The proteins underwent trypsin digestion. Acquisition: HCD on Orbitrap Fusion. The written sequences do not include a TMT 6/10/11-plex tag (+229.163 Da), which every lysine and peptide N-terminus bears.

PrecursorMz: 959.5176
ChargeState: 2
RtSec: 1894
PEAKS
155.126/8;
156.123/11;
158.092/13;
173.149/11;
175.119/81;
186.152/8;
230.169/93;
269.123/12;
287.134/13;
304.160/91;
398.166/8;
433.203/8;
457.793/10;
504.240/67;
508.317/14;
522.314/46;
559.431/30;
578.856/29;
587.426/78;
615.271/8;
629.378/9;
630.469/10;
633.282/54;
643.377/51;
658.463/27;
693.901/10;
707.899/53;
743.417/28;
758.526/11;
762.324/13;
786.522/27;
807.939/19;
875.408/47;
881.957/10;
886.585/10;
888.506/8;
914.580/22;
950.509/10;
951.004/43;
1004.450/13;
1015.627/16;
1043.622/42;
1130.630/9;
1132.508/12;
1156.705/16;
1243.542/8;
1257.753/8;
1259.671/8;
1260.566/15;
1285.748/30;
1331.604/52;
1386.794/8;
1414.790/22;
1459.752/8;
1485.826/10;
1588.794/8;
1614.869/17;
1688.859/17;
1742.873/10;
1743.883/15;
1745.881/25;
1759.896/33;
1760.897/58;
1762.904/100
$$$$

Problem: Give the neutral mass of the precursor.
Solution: Neutral mass: 1917.021 Da; formula: (m/z − 1.00728) × 2.

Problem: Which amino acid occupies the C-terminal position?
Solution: The residue is arginine (R).

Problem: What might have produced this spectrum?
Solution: KAQQELEEAEER (0.99)

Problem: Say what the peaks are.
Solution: y1-17 158.09, y1 175.12, tag ion 230.17, y2-17 287.13, y2 304.16, y3 433.20, y4 504.24, a1 559.43, b6^2 578.86, b1 587.43, y5-18 615.27, a2 630.47, y5 633.28, b7^2 643.38, b2 658.46, b8^2 707.90, b9^2 743.42, a3 758.53, y6 762.32, b3 786.52, b10^2 807.94, y7 875.41, a4 886.59, b4 914.58, precursor-18^2 950.51, precursor-17^2 951.00, y8 1004.45, a5 1015.63, b5 1043.62, y9 1132.51, b6 1156.71, y10-17 1243.54, a7 1257.75, y10 1260.57, b7 1285.75, y11 1331.60, a8 1386.79, b8 1414.79, b9 1485.83, b10 1614.87

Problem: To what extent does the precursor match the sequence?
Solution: The deviation from the calculated m/z of 959.5177 is -0.1 ppm.

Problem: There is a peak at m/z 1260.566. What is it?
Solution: The signal at m/z 1260.566 corresponds to y10, namely the last 10 residues (QQELEEAEER), charge 1+.